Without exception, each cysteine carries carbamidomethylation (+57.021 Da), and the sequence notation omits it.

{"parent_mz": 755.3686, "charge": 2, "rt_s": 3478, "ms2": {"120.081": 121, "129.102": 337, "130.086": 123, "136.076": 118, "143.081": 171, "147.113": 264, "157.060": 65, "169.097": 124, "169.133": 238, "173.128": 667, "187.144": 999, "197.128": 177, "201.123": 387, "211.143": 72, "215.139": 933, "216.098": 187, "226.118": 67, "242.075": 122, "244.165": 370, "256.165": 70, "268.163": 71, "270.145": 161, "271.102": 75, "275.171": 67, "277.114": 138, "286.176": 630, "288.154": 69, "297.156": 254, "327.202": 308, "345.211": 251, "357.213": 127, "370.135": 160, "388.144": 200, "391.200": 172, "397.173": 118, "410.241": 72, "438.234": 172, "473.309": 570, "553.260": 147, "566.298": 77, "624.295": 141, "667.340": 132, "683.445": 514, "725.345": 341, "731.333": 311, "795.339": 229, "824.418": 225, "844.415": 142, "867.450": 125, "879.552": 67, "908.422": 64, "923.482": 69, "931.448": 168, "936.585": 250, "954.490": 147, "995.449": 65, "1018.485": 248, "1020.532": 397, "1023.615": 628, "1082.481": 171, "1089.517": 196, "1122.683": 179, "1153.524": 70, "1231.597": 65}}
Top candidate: TLAAASSLGM[Oxidation]EAM[Oxidation]PK
Match confidence: 99%
Modified residues: oxidation on M10 and oxidation on M13
Formula: C62H108N16O23S2
Error: +0.8 ppm
Matched intensity: 43%
Cleavages seen: 10 of 14
Fragment assignments: [(129.102, "y1-H2O+"), (130.086, "y1-NH3+"), (147.113, "y1+"), (187.144, "a2+"), (197.128, "b2-H2O+"), (215.139, "b2+"), (244.165, "y2+"), (256.165, "internal-LAA"), (268.163, "b3-H2O+"), (270.145, "internal-SSL-H2O"), (286.176, "b3+"), (288.154, "internal-SSL"), (327.202, "y3-CH4SO+"), (357.213, "b4+"), (391.200, "y3+"), (410.241, "b5-H2O+"), (795.339, "y7+"), (908.422, "y8+"), (931.448, "y9-CH4SO+"), (995.449, "y9+"), (1018.485, "y10-CH4SO+"), (1082.481, "y10+"), (1089.517, "y11-CH4SO+"), (1153.524, "y11+"), (1231.597, "y13-CH4SO+")]

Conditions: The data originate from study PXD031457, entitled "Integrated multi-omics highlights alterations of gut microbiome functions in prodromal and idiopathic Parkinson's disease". Sample conditions: organism: human gut metagenome; material: feces; clinical group: idiopathic REM sleep behaviour disorder. Digested with trypsin. MS/MS acquired on Q Exactive HF.